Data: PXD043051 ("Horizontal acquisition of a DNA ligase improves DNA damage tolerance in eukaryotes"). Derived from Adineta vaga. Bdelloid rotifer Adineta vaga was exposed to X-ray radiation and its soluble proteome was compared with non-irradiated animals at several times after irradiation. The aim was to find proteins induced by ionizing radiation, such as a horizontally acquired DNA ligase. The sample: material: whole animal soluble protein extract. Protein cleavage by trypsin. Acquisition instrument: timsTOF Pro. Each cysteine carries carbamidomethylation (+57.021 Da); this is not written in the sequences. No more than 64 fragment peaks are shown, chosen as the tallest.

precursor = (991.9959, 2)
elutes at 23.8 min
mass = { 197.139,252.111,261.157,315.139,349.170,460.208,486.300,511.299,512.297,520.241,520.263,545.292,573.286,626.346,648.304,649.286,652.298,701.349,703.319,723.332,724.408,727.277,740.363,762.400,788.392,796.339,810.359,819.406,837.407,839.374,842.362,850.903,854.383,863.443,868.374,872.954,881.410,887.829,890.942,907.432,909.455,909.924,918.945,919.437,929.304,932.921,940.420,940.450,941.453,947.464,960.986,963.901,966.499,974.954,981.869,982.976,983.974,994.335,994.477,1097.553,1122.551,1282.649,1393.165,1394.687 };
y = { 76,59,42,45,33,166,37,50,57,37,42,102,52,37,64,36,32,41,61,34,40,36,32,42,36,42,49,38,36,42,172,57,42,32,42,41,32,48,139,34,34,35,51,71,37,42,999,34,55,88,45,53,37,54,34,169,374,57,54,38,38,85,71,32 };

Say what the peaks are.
[(261.157, "y(2)"), (511.299, "y(4)"), (724.408, "y(6)"), (1282.649, "y(11)"), (762.400, "y(13)++"), (890.942, "y(15)++"), (941.453, "y(16)++"), (460.208, "b(4)"), (573.286, "b(5)"), (701.349, "b(6)"), (918.945, "b(16)++"), (740.363, "b(7)-H2O"), (909.924, "b(16)-H2O++"), (545.292, "a(5)"), (982.976, "parent-H2O++")]

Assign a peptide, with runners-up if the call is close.
TTEQLQGEEDKVNHLNK
Estimated confidence: 99%
Close rivals: none close

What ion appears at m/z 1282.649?
m/z 1282.649 is labelled y(11), which refers to the last 11 residues (GEEDKVNHLNK), charge 1+.

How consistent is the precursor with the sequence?
From the calculated m/z, 991.9925, an error of +3.4 ppm follows.

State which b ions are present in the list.
b4, b5, b6 and b16.

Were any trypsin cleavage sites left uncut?
It contains 1, located after K11.